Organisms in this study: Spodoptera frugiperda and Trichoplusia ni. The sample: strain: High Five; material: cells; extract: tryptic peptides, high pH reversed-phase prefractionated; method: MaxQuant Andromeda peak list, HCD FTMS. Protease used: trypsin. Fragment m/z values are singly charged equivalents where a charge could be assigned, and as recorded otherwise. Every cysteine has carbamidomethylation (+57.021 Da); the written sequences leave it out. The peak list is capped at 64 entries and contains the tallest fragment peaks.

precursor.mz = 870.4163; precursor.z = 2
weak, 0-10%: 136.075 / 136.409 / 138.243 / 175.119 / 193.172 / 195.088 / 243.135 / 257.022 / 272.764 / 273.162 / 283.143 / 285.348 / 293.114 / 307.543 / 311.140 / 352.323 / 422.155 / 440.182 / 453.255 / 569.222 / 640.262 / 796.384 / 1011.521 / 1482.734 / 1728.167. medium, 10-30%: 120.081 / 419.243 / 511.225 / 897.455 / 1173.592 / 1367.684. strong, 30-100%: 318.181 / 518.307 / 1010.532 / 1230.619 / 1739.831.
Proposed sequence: AWDHGYLTYDVPFR - near certain
Bond coverage: 9 of 13
Neutral mass: 1738.818 Da
Peaks accounted for:
175.119 → y1+
419.243 → y3+
518.307 → y4+
796.384 → y6+
897.455 → y7+
1010.532 → y8+
1173.592 → y9+
1230.619 → y10+
1367.684 → y11+
1739.831 → precursor+
195.088 → int HG
120.081 → imm F
136.075 → imm Y